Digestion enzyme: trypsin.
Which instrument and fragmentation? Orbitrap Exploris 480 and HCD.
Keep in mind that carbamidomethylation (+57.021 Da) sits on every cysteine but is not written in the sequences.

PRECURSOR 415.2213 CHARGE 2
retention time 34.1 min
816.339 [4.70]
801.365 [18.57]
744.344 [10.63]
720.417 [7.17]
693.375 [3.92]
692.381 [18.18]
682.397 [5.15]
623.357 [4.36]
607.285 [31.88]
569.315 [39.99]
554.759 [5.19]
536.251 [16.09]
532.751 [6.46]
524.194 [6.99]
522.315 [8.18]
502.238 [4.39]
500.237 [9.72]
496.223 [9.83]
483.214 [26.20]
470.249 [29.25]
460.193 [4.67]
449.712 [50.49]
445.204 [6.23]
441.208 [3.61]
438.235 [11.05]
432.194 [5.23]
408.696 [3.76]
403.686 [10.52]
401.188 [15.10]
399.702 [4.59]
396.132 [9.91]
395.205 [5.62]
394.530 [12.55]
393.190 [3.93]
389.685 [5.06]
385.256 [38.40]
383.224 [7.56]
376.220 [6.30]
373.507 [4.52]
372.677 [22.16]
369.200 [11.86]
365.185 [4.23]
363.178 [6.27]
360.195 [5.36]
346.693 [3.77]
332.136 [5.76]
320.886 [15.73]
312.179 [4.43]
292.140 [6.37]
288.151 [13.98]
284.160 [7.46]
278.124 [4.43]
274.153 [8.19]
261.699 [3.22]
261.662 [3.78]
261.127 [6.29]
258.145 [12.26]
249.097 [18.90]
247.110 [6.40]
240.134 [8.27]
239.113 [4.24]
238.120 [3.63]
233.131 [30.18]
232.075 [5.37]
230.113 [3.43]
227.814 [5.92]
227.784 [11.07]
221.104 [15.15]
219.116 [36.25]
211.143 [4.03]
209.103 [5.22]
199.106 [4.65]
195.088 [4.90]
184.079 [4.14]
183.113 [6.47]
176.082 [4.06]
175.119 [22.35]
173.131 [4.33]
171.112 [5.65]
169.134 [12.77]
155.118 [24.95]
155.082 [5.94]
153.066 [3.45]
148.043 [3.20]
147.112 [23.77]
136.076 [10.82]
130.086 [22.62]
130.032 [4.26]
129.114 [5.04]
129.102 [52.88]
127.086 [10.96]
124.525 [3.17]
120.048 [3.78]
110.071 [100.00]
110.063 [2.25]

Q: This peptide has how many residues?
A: It has 7 residues.

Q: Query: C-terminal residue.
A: R, arginine.

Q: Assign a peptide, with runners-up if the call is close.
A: M[Oxidation]IVTGHR
ID confidence: secure
Other contenders: none

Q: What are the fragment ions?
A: 175.119 (y1+), 312.179 (y2+), 369.200 (y3+), 470.249 (y4+), 569.315 (y5+), 682.397 (y6+), 261.127 (b2+), 360.195 (b3+), 120.048 (a1+), 233.131 (a2+), 383.224 (precursor-CH4SO++), 240.134 (internal VTG-H2O), 258.145 (internal VTG), 395.205 (internal VTGH), 110.071 (immonium H), 129.114 (immonium R)

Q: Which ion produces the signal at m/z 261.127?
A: m/z 261.127 is due to b2+, that is, the first 2 residues (MI), charge 1+.